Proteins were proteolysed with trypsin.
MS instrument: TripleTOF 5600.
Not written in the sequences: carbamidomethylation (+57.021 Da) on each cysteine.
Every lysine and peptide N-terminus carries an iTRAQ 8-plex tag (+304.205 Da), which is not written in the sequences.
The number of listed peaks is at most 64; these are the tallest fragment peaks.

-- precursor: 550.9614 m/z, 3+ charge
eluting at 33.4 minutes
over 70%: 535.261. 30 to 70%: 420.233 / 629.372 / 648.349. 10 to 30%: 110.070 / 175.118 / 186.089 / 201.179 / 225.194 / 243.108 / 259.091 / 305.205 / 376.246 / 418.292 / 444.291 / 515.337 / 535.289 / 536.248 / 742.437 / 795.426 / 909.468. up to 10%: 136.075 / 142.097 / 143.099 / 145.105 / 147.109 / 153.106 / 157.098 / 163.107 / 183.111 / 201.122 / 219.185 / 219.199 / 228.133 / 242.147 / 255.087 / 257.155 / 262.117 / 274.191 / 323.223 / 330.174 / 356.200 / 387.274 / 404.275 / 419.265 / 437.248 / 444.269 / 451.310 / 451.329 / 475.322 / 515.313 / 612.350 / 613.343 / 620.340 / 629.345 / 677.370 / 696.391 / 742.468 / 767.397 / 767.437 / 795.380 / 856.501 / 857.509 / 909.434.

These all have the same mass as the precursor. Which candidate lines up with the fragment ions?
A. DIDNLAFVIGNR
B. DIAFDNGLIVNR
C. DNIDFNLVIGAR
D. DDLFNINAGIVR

Candidate D. Matched b and y ions per candidate: 3 for A, 2 for B, 5 for C and 13 for D.

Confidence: 99%
Ions assigned: 535.26: b2, 648.35: b3, 629.37: y6, 420.23: b1, 175.12: y1, 515.34: y5, 795.43: b4, 909.47: b5, 243.11: internal NAG, 444.29: y4, 186.09: internal NA, 228.13: internal NI, 274.19: y2, 387.27: y3, 742.47: y7, 857.51: y8 13C, 262.12: internal FN, 856.50: y8, 612.35: y6-NH3